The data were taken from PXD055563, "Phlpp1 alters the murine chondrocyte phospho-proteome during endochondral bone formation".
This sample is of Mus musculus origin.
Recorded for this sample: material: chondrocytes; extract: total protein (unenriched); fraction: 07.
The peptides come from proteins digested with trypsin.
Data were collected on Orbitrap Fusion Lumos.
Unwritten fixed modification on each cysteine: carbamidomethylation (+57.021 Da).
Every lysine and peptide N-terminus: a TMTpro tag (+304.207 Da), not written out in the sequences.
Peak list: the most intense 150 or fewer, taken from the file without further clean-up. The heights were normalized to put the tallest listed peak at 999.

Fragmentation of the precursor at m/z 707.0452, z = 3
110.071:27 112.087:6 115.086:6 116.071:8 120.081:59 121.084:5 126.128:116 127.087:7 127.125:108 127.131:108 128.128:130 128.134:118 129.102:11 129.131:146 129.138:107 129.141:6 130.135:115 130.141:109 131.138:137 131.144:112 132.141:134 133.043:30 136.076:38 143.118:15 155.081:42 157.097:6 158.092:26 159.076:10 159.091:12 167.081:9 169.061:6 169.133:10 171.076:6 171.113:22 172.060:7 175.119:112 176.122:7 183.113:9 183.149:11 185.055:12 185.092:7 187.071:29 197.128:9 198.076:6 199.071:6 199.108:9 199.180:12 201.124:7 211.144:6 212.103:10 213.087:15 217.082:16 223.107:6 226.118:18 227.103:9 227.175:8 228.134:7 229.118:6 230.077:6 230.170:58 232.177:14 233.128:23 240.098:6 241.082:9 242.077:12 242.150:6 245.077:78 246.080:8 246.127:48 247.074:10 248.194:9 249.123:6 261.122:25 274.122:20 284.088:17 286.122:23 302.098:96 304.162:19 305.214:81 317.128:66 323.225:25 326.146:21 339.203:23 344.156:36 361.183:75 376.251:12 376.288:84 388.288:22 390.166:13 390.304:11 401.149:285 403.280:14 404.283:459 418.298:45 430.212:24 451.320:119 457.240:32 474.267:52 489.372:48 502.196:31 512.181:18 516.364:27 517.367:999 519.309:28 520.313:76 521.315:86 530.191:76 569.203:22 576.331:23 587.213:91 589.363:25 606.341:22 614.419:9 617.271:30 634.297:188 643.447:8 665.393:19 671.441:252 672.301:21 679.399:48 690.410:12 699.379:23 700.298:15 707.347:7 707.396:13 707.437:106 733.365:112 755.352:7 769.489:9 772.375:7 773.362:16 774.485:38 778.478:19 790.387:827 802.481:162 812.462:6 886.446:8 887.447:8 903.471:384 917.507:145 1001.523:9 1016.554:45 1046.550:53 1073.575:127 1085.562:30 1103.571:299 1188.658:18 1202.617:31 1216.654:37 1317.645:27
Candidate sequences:
1) VIPGMDEGLLGVCIGER	near certain, 99%
Mods: only the fixed ones; Calculated monoisotopic mass: 2118.1138 Da; Explained intensity: 83%; Backbone bonds with an ion: 16 of 16; Source protein: Peptidyl-prolyl cis-trans isomerase FKBP9 (Fkbp9, Q9Z247); Observed mass: 2118.114 Da; Stretches of unproven order: none
What each peak is: R-NH3 immonium at 112.09, reporter ion at 126.13, int(PG-CO) at 127.09, reporter ion at 127.13, reporter ion at 127.13, reporter ion at 128.13, reporter ion at 128.13, int(GV-CO) at 129.10, reporter ion at 129.13, reporter ion at 129.14, reporter ion at 129.14, reporter ion at 130.14, reporter ion at 130.14, reporter ion at 131.14, reporter ion at 131.14, reporter ion at 132.14, C(cam) immonium at 133.04, int(GL-CO) at 143.12, int(PG) at 155.08, int(GV) at 157.10, y1-NH3+ at 158.09, int(EG-CO) at 159.08, int(EG-H2O) at 169.06, int(GL) at 171.11, y1+ at 175.12, y1+ 13C at 176.12, int(IP-CO) at 183.15, int(EG) at 187.07, int(LL-CO) at 199.18, int(IP) at 211.14, int(DE-CO) at 217.08, int(LL) at 227.18, int(DE) at 245.08, int(DE) 13C at 246.08, int(CI-CO) at 246.13, int(MD) at 247.07, int(CI) at 274.12, int(DEG-H2O) at 284.09, int(PGM) at 286.12, int(DEG) at 302.10, y2+ at 304.16, whole tag at 305.21, int(GVC) at 317.13, y3-NH3+ at 344.16, y3+ at 361.18, a1+ at 376.29, int(PGMD) at 401.15, b1+ at 404.28, int(LGVC) at 430.21, y4-NH3+ at 457.24, y4+ at 474.27, a2+ at 489.37, b2+ at 517.37, int(PGMDE) at 530.19, int(PGMDEG) at 587.21, b3+ at 614.42, y5-NH3+ at 617.27, y5+ at 634.30, a4+ at 643.45, b4+ at 671.44, y6+ at 733.37, y7-H2O+ at 772.38, y7-NH3+ at 773.36, a5+ at 774.49, y7+ at 790.39, b5+ at 802.48, y8-NH3+ at 886.45, y8-NH3+ 13C at 887.45, y8+ at 903.47, b6+ at 917.51, y9+ at 1016.55, b7+ at 1046.55, y10+ at 1073.58, b8-H2O+ at 1085.56, b8+ at 1103.57, a9+ at 1188.66, y11+ at 1202.62, b9+ at 1216.65, y12+ at 1317.65